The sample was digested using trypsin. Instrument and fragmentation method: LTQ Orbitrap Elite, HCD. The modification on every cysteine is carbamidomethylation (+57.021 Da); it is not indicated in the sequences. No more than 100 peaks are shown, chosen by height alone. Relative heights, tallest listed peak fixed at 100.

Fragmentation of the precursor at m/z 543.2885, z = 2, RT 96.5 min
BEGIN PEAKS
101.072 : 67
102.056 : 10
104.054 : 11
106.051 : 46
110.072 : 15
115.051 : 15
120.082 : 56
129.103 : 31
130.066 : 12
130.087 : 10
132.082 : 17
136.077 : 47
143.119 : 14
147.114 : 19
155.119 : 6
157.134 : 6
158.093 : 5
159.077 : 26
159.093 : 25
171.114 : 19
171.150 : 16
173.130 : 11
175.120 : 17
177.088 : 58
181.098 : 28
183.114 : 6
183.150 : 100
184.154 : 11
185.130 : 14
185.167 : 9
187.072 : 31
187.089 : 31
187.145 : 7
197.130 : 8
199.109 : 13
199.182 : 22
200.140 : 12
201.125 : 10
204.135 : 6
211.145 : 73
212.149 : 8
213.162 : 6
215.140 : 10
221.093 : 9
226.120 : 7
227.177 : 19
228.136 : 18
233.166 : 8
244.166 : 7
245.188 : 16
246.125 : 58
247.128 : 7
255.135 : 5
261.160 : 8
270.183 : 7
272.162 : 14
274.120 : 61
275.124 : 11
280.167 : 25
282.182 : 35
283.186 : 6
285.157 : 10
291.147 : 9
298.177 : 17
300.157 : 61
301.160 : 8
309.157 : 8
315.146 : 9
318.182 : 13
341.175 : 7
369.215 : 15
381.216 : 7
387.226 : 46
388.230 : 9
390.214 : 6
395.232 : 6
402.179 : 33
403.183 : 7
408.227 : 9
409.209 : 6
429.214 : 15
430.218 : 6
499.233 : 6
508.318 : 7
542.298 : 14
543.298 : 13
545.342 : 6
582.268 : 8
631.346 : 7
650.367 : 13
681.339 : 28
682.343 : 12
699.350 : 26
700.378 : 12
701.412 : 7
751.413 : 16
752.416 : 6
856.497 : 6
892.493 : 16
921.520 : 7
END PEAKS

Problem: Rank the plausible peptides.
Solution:
1. SWQPTVPIAS (confident)

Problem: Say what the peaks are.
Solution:
| m/z | ion |
|---|---|
| 101.072 | imm Q |
| 274.120 | b2 |
| 177.088 | y2 |
| 246.125 | a2 |
| 106.051 | y1 |
| 387.226 | y4 |
| 282.182 | int. PIA |
| 402.179 | b3 |
| 681.339 | b6-H2O |
| 699.350 | b6 |
| 159.077 | y2-H2O |
| 159.093 | imm W |
| 280.167 | int. PTV-H2O |
| 298.177 | int. PTV |
| 369.215 | y4-H2O |
| 272.162 | y3-H2O |
| 682.343 | b6-H2O isotope |
| 275.124 | b2 isotope |
| 388.230 | y4 isotope |
| 582.268 | b5-H2O |
| 403.183 | b3 isotope |
| 247.128 | a2 isotope |
| 508.318 | int. PTVPI |
| 395.232 | int. PTVP |
| 499.233 | b4 |
| 283.186 | int. PIA isotope |

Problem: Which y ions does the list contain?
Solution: y1, y2 and y4.

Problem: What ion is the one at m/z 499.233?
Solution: At m/z 499.233: b4, corresponding to the first 4 residues (SWQP), charge 1+.

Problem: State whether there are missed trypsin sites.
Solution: The peptide contains none.

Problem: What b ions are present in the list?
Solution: b2, b3, b4 and b6.